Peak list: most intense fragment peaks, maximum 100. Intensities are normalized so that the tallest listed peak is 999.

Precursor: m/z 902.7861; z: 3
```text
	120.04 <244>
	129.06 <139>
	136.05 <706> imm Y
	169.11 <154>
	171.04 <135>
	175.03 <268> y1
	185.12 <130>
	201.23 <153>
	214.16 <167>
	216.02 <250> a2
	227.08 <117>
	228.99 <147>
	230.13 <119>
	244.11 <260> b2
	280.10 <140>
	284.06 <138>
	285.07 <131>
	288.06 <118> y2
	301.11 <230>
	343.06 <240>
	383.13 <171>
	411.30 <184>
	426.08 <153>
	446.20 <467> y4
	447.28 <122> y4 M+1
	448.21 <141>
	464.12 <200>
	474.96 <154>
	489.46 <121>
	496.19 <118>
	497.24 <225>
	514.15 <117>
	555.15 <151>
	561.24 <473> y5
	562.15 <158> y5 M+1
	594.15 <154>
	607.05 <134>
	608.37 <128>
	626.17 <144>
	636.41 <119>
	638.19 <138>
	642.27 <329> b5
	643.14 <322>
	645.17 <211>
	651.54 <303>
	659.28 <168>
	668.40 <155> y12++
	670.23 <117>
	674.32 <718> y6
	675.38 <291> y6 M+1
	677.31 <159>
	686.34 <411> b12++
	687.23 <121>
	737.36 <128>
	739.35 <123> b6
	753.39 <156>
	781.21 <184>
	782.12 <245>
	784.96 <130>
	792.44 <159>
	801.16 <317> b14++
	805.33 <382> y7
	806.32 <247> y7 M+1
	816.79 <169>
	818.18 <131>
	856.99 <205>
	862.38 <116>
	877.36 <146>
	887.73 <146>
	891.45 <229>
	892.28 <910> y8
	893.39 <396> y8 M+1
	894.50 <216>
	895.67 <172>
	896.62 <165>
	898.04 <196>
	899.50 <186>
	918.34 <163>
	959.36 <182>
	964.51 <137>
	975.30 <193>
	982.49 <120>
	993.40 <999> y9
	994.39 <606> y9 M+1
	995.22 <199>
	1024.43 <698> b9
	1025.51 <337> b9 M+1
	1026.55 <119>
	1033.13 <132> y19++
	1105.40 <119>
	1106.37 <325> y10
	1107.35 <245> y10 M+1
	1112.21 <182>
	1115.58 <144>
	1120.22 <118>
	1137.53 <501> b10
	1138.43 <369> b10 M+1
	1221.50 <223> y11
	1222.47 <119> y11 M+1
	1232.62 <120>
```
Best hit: NELERPGLDIYANDLTSMLDSALR
Probability: 0.99
Other candidates: none close
Modifications: none; Chemical formula: C115H188N32O41S; Bond coverage: 16 of 23; Protein: Gamma-tubulin complex component 3 (Grip91, Q9XYP8); Residues: 577-600; Organism: Drosophila melanogaster; Observed mass: 2705.336 Da; Stretches of unproven order: N1-E2, L3-R5, G7-D9, Y11-A12, S21-A22

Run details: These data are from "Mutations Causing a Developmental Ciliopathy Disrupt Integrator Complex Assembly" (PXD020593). Organisms in this study: Drosophila melanogaster and Homo sapiens. Recorded for this sample: strain: S2. Cleavage enzyme: trypsin. The instrument in this experiment was Orbitrap Fusion. MS2 resolution: low (0.5 m/z tolerance).